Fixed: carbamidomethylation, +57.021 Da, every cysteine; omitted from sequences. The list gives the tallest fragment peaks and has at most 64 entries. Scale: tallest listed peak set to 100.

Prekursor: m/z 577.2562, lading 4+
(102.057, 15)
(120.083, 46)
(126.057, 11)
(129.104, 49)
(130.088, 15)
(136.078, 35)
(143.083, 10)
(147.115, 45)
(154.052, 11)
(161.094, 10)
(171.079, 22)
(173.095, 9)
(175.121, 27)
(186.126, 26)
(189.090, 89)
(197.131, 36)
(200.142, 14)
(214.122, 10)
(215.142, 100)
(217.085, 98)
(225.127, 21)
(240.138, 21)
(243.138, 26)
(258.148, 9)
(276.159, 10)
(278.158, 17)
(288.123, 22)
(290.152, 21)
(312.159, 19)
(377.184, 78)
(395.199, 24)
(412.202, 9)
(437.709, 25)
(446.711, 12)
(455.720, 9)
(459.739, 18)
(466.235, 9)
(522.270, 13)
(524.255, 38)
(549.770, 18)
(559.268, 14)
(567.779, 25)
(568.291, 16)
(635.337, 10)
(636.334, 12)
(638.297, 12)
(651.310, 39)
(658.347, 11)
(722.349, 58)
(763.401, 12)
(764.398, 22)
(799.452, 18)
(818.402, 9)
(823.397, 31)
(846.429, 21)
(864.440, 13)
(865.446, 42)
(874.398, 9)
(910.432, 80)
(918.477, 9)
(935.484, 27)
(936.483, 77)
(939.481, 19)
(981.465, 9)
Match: EKTEEEAKSEYDDNNFSDR (90%)
Elemental formula: C94H140N26O42 | Mass error: +14.7 ppm | Matched intensity: 18% | Cleavages seen: 6 of 18 | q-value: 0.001 | Protein: ATP-dependent zinc metalloprotease FtsH (ftsH, A0A4R9CGJ7) | Species: Carnobacterium divergens | Neutral mass: 2304.996 Da | Order not fixed by the main ion series: E1-K2, T3-N14
Peak identities: 175.121 -> y1+; 290.152 -> y2+; 377.184 -> y3+; 524.255 -> y4+; 638.297 -> y5+; 258.148 -> b2+; 240.138 -> b2-H2O+; 102.057 -> a1+; 120.083 -> imm F; 136.078 -> imm Y
Probably mixed in: ELSTAEM(ox)VEK, charge 2, m/z 576.78; its peaks: 147.115 -> y1+; 243.138 -> b2+; 276.159 -> y2+; 522.270 -> y4+; 651.310 -> y5+; 722.349 -> y6+; 823.397 -> y7+; 910.432 -> y8+

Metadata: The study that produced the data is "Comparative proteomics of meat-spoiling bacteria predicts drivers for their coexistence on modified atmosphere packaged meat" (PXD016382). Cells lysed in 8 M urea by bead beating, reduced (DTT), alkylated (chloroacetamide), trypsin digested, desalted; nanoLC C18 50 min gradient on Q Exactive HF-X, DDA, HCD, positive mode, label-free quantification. Recorded for this sample: material: bacterial cells; medium: meat simulation medium; time: exponential growth phase. Digested with trypsin. MS instrument: Q Exactive HF-X | fragmentation: HCD.